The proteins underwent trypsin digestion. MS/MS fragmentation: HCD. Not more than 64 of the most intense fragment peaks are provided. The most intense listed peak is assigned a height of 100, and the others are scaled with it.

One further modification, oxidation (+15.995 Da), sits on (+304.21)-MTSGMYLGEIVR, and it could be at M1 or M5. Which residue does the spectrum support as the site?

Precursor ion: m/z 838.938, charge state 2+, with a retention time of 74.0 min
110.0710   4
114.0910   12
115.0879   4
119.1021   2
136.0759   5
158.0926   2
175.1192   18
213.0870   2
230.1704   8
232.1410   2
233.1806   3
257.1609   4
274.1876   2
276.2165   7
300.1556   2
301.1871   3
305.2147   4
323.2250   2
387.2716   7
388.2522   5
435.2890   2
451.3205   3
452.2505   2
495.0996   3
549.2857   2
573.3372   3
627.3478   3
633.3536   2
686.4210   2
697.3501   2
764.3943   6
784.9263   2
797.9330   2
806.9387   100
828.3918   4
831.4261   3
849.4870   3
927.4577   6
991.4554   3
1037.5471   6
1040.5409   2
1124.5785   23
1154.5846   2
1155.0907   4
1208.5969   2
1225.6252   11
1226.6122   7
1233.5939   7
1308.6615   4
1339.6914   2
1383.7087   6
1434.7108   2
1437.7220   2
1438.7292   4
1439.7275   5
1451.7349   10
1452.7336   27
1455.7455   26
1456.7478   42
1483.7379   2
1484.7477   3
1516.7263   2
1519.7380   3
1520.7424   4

M1 carries the modification: (+304.21)-M(+15.99)TSGMYLGEIVR. Putting the modification on M1 matches y9 at 1037.5471, y10 at 1124.5785 and y11 at 1225.6252; putting it on M5 does not.

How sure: almost certain
Fragment annotation:
136.0759  imm Y
158.0926  y1-NH3
175.1192  y1
257.1609  y2-NH3
274.1876  y2
300.1556  int. LGE
305.2147  whole tag
387.2716  y3
452.2505  b1
573.3372  y5
633.3536  b4-CH4SO
686.4210  y6
697.3501  b4
764.3943  b5-CH4SO
806.9387  precursor-CH4SO^2+
828.3918  b5
849.4870  y7
927.4577  b6-CH4SO
991.4554  b6
1037.5471  y9
1040.5409  b7-CH4SO
1124.5785  y10
1208.5969  y11-NH3
1225.6252  y11
1226.6122  b9-CH4SO
1339.6914  b10-CH4SO
1484.7477  b11-H2O